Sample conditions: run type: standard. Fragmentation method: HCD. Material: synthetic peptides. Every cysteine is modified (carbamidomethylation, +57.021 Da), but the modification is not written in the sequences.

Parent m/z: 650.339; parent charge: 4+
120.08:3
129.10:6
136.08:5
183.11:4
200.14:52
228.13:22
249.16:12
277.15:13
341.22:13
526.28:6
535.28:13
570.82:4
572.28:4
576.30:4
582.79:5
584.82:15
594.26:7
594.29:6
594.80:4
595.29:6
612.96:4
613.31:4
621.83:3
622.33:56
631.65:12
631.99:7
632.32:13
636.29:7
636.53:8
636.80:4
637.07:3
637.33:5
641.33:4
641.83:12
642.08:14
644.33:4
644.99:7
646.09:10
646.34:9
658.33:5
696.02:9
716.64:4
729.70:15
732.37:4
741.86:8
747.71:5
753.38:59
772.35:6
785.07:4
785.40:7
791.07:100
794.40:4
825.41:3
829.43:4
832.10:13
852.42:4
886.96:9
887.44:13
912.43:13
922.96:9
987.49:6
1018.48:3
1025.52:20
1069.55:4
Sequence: NLLATLQAYKPQNPKDAPVNCDK
Probability: 90%
Calculated mass: 2597.3272 Da
Share of listed intensity explained: 48%
Precursor neutral mass: 2597.327 Da
Stretches of unproven order: Y9-K10, P11-N13, P14-K23
Fragment assignments:
120.08:3 = n/a
129.10:6 = y1-H2O
136.08:5 = imm(Y)
183.11:4 = n/a
200.14:52 = a2
228.13:22 = b2
249.16:12 = n/a
277.15:13 = n/a
341.22:13 = b3
526.28:6 = n/a
535.28:13 = n/a
570.82:4 = n/a
572.28:4 = y10^2
576.30:4 = n/a
582.79:5 = n/a
584.82:15 = n/a
594.26:7 = n/a
594.29:6 = n/a
594.80:4 = n/a
595.29:6 = n/a
612.96:4 = n/a
613.31:4 = n/a
621.83:3 = y22^4
622.33:56 = n/a
631.65:12 = n/a
631.99:7 = n/a
632.32:13 = n/a
636.29:7 = n/a
636.53:8 = n/a
636.80:4 = n/a
637.07:3 = n/a
637.33:5 = n/a
641.33:4 = n/a
641.83:12 = n/a
642.08:14 = n/a
644.33:4 = n/a
644.99:7 = n/a
646.09:10 = prec-NH3^4
646.34:9 = prec-NH3^4 iso1
658.33:5 = y17^3
696.02:9 = y18^3
716.64:4 = n/a
729.70:15 = y19^3
732.37:4 = n/a
741.86:8 = y13^2
747.71:5 = n/a
753.38:59 = y20^3
772.35:6 = n/a
785.07:4 = n/a
785.40:7 = n/a
791.07:100 = y21^3
794.40:4 = n/a
825.41:3 = n/a
829.43:4 = n/a
832.10:13 = n/a
852.42:4 = n/a
886.96:9 = n/a
887.44:13 = y15^2
912.43:13 = n/a
922.96:9 = y16^2
987.49:6 = n/a
1018.48:3 = n/a
1025.52:20 = n/a
1069.55:4 = n/a